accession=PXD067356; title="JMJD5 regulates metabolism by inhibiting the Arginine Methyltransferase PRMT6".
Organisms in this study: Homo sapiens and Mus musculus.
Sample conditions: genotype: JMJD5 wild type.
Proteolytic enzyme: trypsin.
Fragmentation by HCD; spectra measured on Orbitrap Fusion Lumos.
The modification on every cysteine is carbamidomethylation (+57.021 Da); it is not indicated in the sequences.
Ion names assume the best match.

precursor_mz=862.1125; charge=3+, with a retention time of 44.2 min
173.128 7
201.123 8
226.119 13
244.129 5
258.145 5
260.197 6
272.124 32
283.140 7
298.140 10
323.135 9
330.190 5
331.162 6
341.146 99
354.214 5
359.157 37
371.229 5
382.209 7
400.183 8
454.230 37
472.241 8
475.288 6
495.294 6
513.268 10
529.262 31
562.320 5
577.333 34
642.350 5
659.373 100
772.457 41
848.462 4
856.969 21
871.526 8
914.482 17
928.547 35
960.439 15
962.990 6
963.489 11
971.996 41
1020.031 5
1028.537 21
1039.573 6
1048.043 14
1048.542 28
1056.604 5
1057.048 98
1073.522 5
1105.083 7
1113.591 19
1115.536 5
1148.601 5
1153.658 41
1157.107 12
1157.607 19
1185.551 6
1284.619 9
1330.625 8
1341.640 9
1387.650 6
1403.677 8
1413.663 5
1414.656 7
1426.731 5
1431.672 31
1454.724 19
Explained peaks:
internal LS-CO: 173.128
internal LS: 201.123
internal PQ: 226.119
a2+: 244.129
internal SLG: 258.145
y2+: 260.197
b2+: 272.124
internal PQG: 283.140
y6++: 330.190
a3+: 331.162
b3-H2O+: 341.146
b3+: 359.157
y3-NH3+: 371.229
internal PQGV: 382.209
internal PSSQ: 400.183
b4-H2O+: 454.230
b4+: 472.241
y4+: 475.288
internal PQGVL: 495.294
internal PSSQL: 513.268
b5+: 529.262
y5+: 562.320
y11++: 577.333
b6+: 642.350
y6+: 659.373
y7+: 772.457
y16-NH3++: 848.462
y16++: 856.969
y8+: 871.526
y17++: 914.482
y9+: 928.547
y18-H2O++: 962.990
b18++: 963.489
y18++: 971.996
y19-NH3++: 1020.031
y19++: 1028.537
y10-NH3+: 1039.573
y20-H2O++: 1048.043
y20-NH3++: 1048.542
y10+: 1056.604
y20++: 1057.048
y21-NH3++: 1105.083
y21++: 1113.591
b10+: 1115.536
y22-NH3++: 1148.601
y11+: 1153.658
y22++: 1157.107
y22++ M+1: 1157.607
b12+: 1330.625
a13+: 1403.677
b13-H2O+: 1413.663
b13-NH3+: 1414.656
b13+: 1431.672
Candidate sequences:
1) (+43.01)-DLSLGLDDSRTNTPQGVLPSSQLK (prob. 0.85)
Calculated monoisotopic mass: 2583.3140 Da
Share of listed intensity explained: 91%
Cleavages seen: 18 of 23
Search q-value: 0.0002
From protein: Cyclin-dependent kinase 13 (CDK13, Q14004)
Protein's organism: Homo sapiens
Observed mass: 2583.316 Da